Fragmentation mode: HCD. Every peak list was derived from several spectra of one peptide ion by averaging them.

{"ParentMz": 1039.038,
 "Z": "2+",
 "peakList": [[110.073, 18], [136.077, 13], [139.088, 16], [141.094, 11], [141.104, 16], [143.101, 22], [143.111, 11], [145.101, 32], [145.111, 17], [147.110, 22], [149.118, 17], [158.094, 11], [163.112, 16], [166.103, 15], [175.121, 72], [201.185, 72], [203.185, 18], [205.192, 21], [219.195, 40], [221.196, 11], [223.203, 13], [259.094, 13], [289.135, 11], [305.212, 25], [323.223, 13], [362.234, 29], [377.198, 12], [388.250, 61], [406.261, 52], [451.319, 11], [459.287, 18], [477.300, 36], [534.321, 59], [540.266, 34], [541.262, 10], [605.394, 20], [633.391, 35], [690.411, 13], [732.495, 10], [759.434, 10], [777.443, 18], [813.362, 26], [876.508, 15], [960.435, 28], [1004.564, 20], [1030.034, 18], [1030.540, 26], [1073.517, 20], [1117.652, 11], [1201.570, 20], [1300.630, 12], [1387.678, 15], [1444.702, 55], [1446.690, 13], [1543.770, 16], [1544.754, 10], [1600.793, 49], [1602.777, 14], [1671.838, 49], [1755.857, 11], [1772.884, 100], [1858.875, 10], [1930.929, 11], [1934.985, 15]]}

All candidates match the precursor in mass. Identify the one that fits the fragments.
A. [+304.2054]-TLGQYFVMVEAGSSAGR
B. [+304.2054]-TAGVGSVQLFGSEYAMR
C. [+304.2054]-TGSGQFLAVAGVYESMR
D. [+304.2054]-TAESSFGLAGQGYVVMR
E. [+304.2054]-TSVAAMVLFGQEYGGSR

B, that is, [+304.2054]-TAGVGSVQLFGSEYAMR. Matched b and y ions per candidate: 5 for A, 22 for B, 3 for C, 5 for D and 3 for E.

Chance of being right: 0.99
Explained peaks:
175.121,y1 +R
377.198,y3 +AM
540.266,y4 +Y
813.362,y7 +GSE
960.435,y8 +F
1073.517,y9 +L
1201.570,y10 +Q
1300.630,y11 +V
1387.678,y12 +S
1444.702,y13 +G
1543.770,y14 +V
1600.793,y15 +G
1671.838,y16 +A
406.261,b1 +[+304.2054]-T
477.300,b2 +A
534.321,b3 +G
633.391,b4 +V
690.411,b5 +G
777.443,b6 +S
876.508,b7 +V
1004.564,b8 +Q
1117.652,b9 +L
158.094,y1-NH3
289.135,y2-NH3
459.287,b2-H2O
759.434,b6-H2O
605.394,a4
1030.034,precursor-H2O++
1030.540,precursor-NH3++
136.077,imm. Y
305.212,whole tag
541.262,y4 M+1
1544.754,y14 M+1